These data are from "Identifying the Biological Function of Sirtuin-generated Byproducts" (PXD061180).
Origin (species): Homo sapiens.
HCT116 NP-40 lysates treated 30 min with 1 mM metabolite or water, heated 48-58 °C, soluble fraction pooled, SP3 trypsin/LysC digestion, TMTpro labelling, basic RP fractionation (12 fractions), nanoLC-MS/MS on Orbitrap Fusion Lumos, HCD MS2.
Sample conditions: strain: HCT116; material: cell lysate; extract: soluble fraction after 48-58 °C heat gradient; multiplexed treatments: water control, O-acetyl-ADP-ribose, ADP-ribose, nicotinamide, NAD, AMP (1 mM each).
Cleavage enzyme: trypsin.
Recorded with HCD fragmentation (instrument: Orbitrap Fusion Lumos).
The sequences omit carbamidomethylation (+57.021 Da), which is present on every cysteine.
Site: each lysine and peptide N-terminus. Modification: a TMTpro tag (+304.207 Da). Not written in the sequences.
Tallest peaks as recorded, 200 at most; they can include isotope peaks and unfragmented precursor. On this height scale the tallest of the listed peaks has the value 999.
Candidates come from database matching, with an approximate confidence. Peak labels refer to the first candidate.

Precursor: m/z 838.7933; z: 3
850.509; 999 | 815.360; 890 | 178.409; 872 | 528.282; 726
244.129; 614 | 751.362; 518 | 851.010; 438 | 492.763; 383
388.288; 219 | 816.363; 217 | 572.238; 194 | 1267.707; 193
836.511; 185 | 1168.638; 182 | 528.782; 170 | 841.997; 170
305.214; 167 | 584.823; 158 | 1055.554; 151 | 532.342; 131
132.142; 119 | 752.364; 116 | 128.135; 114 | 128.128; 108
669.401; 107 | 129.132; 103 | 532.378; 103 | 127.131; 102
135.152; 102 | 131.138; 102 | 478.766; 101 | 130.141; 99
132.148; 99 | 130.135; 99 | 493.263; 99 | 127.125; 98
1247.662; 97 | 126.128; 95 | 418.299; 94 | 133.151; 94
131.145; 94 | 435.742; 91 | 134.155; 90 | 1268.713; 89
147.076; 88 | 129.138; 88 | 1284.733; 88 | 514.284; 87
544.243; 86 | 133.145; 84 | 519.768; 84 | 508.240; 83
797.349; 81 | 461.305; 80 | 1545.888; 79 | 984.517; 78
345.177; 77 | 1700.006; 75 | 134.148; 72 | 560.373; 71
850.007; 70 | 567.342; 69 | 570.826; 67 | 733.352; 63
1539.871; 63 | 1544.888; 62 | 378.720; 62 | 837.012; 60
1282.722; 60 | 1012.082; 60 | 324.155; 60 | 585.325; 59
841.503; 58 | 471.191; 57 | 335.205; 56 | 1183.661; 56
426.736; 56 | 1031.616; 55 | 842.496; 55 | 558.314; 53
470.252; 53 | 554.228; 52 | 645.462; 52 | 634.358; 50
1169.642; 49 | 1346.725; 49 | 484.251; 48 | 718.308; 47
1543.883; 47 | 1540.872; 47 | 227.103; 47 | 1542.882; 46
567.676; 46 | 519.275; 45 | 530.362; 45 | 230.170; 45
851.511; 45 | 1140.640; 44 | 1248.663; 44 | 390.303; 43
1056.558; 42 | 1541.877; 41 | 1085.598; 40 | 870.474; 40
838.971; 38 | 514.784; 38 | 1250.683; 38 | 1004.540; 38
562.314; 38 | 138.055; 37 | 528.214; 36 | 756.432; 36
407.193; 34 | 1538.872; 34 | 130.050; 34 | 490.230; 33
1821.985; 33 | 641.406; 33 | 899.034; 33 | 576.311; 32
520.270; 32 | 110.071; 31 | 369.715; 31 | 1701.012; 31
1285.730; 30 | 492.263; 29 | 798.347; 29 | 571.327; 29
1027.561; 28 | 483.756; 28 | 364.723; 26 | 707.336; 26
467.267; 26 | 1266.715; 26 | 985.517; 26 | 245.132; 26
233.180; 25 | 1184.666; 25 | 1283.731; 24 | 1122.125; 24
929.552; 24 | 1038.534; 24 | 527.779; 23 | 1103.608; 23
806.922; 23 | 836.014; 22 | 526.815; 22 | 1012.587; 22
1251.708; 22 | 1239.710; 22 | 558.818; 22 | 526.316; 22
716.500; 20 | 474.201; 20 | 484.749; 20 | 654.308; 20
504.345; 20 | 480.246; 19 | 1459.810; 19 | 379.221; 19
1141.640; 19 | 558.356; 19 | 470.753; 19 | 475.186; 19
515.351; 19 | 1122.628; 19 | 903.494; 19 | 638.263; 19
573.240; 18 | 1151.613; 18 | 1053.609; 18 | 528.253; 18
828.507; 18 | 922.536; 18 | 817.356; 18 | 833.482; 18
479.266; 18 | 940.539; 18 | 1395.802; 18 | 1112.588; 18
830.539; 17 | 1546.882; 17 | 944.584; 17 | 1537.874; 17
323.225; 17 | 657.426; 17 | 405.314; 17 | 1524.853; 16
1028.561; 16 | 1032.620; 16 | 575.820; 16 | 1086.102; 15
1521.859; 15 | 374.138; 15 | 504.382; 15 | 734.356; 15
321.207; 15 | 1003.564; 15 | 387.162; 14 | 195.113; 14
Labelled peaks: b10^2 850.509; y7 815.360; b7^2 528.282; y2 244.129; y7-64 751.362; b10^2 13C 851.010; b6^2 492.763; y7 13C 816.363; internal PPEM[Oxidation]T 572.238; b9 1267.707; b8 1168.638; b7^2 13C 528.782; b10-17^2 841.997; tag ion 305.214; b8^2 584.823; b7 1055.554; b2 532.342; tag reporter 132.142; y7-64 13C 752.364; tag reporter 128.135; tag reporter 128.128; b3 669.401; tag reporter 129.132; internal VK 532.378; tag reporter 127.131; tag reporter 135.152; tag reporter 131.138; tag reporter 130.141; tag reporter 132.148; tag reporter 130.135; b6^2 13C 493.263; tag reporter 127.125; y8 1247.662; tag reporter 126.128; b1 418.299; tag reporter 133.151; tag reporter 131.145; b5^2 435.742; tag reporter 134.155; b9 13C 1268.713; y1 147.076; tag reporter 129.138; tag reporter 133.145; b7-17^2 519.768; y7-18 797.349; b6 984.517; y3 345.177; b10 1700.006; tag reporter 134.148; b4^2 378.720; b13^2 1012.082; internal PPE 324.155; b8^2 13C 585.325; b10-18^2 841.503; internal PPEM[Oxidation] 471.191; b3^2 335.205; y8-64 1183.661; b5-18^2 426.736; b10-17^2 13C 842.496; internal IVK 645.462; b9^2 634.358; b8 13C 1169.642; y9 1346.725; b6-17^2 484.251; y6 718.308; y2-17 227.103; b7-18^2 519.275; internal KP 530.362; b10^2 13C2 851.511; a8 1140.640; y8 13C 1248.663; a1 390.303; b7 13C 1056.558; b14^2 1085.598; b5 870.474; b9-17 1250.683; b4 756.432; a3 641.406; b11^2 899.034; b8-17^2 576.311; b7-17^2 13C 520.270; immonium H 110.071; b4-18^2 369.715; b10 13C 1701.012; y7-18 13C 798.347; a7 1027.561; b6-18^2 483.756; b6 13C 985.517; y2 13C 245.132; y8-64 13C 1184.666; b7-17 1038.534; b13^2 13C 1012.587; a9 1239.710; internal AIVK 716.500; y4-18 474.201; b6-17^2 13C 484.749; y6-64 654.308; a2 504.345; y10 1459.810; b4^2 13C 379.221; a8 13C 1141.640; y4-17 475.186; internal PPEM[Oxidation]T 13C 573.240; b8-17 1151.613; a7 13C 1028.561; b8-18^2 575.820; b14^2 13C 1086.102; internal PEM[Oxidation] 374.138; internal VK-28 504.382; b13-17^2 1003.564; internal SNNA 387.162; internal PP 195.113
Match: INHSNNAIVKPPEM[Oxidation]TPQ
Probability: 0.99
Precursor error: +0.9 ppm; Matched intensity: 73%; Source protein: Splicing regulatory glutamine/lysine-rich protein 1 (SREK1, Q8WXA9); Residues: 137-153; Species: Homo sapiens; Neutral mass: 2513.358 Da; Order taken from the database: P12-E13